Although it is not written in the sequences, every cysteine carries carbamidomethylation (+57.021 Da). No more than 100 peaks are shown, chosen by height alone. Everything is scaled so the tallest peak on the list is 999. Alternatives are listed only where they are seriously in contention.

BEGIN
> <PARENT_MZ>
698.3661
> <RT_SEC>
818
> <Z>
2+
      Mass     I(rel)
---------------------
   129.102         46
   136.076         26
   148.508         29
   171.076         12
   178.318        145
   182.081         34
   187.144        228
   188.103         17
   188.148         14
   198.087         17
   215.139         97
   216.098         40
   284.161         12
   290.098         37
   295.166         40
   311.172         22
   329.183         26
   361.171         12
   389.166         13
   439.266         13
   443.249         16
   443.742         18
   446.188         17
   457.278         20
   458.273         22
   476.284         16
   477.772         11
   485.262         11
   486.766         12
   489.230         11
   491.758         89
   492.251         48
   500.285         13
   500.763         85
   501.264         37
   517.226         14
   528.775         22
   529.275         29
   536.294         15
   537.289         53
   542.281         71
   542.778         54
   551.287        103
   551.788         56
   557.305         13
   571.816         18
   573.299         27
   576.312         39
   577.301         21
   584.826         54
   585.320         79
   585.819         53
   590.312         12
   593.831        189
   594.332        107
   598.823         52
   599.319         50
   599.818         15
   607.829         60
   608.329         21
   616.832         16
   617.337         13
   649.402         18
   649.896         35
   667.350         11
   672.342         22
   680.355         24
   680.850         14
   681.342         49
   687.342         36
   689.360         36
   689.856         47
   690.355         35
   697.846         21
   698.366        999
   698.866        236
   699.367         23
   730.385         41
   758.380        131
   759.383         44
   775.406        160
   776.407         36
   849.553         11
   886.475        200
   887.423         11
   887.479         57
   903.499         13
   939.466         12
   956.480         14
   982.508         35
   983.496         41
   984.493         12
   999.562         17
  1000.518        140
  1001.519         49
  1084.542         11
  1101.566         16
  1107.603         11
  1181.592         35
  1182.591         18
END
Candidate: TISRDNAKNTLY 99%
Calculated mass: 1394.7154 Da
Matched intensity: 68%
Backbone bonds with an ion: 9 of 11
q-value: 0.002
Protein's organism: Homo sapiens
Observed mass: 1394.718 Da
Stretches of unproven order: T1-I2, S3-R4
Assignments: 136.076 Y immonium; 182.081 y1; 187.144 a2; 188.103 int NT-CO; 188.148 a2 isotope; 198.087 int NT-H2O; 215.139 b2; 216.098 int NT; 284.161 b3-H2O; 295.166 y2; 311.172 int NTL-H2O; 329.183 int NTL; 443.742 b8++; 457.278 int KNTL; 458.273 b4; 491.758 b9-H2O++; 492.251 y4-H2O; 500.763 b9++; 501.264 b9++ isotope; 542.281 b10-H2O++; 542.778 b10-H2O++ isotope; 551.287 b10++; 551.788 b10++ isotope; 573.299 b5; 598.823 b11-H2O++; 607.829 b11++; 608.329 b11++ isotope; 687.342 b6; 689.360 parent-H2O++; 689.856 parent-NH3++; 690.355 parent-NH3++ isotope; 698.366 parent++; 698.866 parent++ isotope; 699.367 parent++ 2nd isotope; 730.385 a7; 758.380 b7; 759.383 b7 isotope; 886.475 b8; 887.479 b8 isotope; 982.508 b9-H2O; 983.496 b9-NH3; 984.493 b9-NH3 isotope; 1000.518 b9; 1001.519 b9 isotope; 1084.542 b10-NH3; 1101.566 b10; 1181.592 y10; 1182.591 y10 isotope

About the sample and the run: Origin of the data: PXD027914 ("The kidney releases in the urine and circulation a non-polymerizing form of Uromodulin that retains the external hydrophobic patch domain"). Sample: Homo sapiens. Recorded for this sample: method: Orbitrap Fusion Lumos, chymotrypsin digest, EThcD. For digestion, chymotrypsin was used. Fragmentation was done with HCD.